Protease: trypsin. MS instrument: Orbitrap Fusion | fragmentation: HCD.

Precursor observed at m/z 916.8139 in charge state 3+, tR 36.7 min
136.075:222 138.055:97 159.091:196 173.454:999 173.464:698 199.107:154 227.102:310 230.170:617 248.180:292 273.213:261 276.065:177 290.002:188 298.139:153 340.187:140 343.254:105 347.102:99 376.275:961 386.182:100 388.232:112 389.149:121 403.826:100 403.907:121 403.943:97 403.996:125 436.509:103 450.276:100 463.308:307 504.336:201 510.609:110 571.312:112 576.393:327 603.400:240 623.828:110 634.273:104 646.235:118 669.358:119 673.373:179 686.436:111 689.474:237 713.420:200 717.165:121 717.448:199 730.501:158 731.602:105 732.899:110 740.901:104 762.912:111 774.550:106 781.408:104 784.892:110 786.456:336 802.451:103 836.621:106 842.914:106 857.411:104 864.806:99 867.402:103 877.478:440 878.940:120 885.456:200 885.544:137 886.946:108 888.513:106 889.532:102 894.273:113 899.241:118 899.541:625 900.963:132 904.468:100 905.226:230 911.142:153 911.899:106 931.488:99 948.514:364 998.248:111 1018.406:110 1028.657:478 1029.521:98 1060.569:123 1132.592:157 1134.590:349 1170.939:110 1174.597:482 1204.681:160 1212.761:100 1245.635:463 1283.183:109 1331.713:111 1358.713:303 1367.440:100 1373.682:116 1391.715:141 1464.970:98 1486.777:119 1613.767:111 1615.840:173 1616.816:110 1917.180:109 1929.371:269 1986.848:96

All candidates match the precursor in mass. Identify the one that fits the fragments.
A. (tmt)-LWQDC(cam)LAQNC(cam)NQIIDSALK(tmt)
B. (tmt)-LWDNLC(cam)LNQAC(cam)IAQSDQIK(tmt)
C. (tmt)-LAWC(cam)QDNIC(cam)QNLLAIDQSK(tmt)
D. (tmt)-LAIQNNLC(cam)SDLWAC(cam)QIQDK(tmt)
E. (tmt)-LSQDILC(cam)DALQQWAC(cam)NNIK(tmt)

It's E: (tmt)-LSQDILC(cam)DALQQWAC(cam)NNIK(tmt). The number of matched b and y ions is 2 for A, 2 for B, 3 for C, 3 for D and 14 for E.

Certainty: 99%
Matched peaks: 159.09 imm. W | 230.17 intact tag | 343.25 b1 | 347.10 int. C(cam)DA | 376.28 y1 | 386.18 int. QWA | 389.15 int. LC(cam)D | 603.40 y3 | 673.37 b4 | 717.45 y4 | 786.46 b5 | 877.48 y5 | 899.54 b6 | 911.14 prec-NH3+++ | 931.49 y6-NH3 | 948.51 y6 | 1029.52 y15-H2O++ | 1134.59 y7 | 1174.60 b8 | 1245.64 b9 | 1358.71 b10 | 1373.68 y9-NH3 | 1486.78 b11